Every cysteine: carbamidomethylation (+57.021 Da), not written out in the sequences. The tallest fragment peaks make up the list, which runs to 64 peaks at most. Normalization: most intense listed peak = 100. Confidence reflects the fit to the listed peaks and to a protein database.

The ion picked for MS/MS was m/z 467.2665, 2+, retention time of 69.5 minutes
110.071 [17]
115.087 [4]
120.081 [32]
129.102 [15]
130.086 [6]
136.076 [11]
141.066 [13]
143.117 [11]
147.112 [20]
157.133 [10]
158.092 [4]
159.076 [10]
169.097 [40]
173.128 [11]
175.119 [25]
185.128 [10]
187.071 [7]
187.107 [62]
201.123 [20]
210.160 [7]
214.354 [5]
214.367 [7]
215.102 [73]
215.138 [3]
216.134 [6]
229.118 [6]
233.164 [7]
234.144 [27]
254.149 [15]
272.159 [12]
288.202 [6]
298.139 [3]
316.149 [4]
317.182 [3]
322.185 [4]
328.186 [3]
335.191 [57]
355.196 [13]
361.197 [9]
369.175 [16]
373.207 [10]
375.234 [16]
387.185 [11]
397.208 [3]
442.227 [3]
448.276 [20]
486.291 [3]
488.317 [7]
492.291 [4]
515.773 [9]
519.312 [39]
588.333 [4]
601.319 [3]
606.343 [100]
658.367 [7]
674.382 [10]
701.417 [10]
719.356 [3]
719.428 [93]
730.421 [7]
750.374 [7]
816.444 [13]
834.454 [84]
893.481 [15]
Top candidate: VDLSALTSK (near certain, 99%)
Modifications: none
Formula: C40H72N10O15
Theoretical neutral mass: 932.5179 Da
Precursor mass error: +0.6 ppm
Matched intensity: 71%
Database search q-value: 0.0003
Residues the ladder does not order: none
Assigned peaks: 129.10 (y1-H2O), 130.09 (y1-NH3), 141.07 (int SA-H2O), 147.11 (y1), 157.13 (int AL-CO), 159.08 (int SA), 173.13 (int LS-CO), 185.13 (int AL), 187.11 (a2), 201.12 (int LS), 215.10 (b2), 215.14 (int LT), 216.13 (y2-H2O), 229.12 (int DL), 234.14 (y2), 254.15 (int LSA-H2O), 272.16 (int LSA), 298.14 (int DLS-H2O), 316.15 (int DLS), 317.18 (y3-H2O), 328.19 (b3), 335.19 (y3), 373.21 (int SALT), 387.19 (int DLSA), 397.21 (b4-H2O), 448.28 (y4), 519.31 (y5), 588.33 (y6-H2O), 606.34 (y6), 701.42 (y7-H2O), 719.43 (y7), 816.44 (y8-H2O), 834.45 (y8)

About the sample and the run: Enzyme used for proteolysis: trypsin. The experiment used Q Exactive HF as its mass spectrometer.